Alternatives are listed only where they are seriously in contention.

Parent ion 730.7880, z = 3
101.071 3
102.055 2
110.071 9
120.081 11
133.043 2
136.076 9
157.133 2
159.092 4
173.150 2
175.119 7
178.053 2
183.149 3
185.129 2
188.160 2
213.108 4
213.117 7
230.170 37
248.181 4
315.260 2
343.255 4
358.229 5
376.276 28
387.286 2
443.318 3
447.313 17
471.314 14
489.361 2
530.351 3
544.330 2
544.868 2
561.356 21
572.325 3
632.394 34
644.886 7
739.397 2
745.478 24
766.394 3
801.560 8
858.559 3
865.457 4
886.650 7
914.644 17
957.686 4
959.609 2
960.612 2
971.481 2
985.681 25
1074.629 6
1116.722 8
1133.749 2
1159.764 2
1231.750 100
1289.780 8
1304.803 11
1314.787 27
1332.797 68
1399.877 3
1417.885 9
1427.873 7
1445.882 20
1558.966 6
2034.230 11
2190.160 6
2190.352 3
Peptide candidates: {"(tmt)-LK(tmt)TLAMDTILANAK(tmt)": 0.99}
Modified residues: a TMT 6/10/11-plex tag on the N-terminus, a TMT 6/10/11-plex tag on K2 and a TMT 6/10/11-plex tag on K14
Chemical formula: C90[13C]12H179N20[15N]3O26S
Matched intensity: 77%
Bonds covered: 12 of 13
Organism: Homo sapiens
Precursor neutral mass: 2189.342 Da
Order taken from the database: K2-T3
Assigned peaks: int(LA-CO) = 157.133, int(LA) = 185.129, intact tag = 230.170, a1 = 315.260, b1 = 343.255, y1 = 376.276, y2 = 447.313, y3-NH3 = 544.330, y3 = 561.356, y4 = 632.394, y5 = 745.478, b3 = 801.560, y6 = 858.559, a4 = 886.650, b4 = 914.644, a5 = 957.686, y7 = 959.609, y7 isotope = 960.612, b5 = 985.681, y8 = 1074.629, b6 = 1116.722, b7 = 1231.750, a8 = 1304.803, b8-H2O = 1314.787, b8 = 1332.797, a9 = 1417.885, b9-H2O = 1427.873, b9 = 1445.882, b10 = 1558.966, precursor = 2190.352

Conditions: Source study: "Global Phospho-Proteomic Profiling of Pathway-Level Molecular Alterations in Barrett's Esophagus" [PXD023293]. Derived from Homo sapiens. Experimental condition: material: esophageal biopsy; multiplexed: Barrett's esophagus, paired adjacent normal and non-Barrett's control biopsies. Protease: trypsin. MS instrument: Q Exactive HF-X. Charge deconvolution was applied to those fragments whose charge was readable.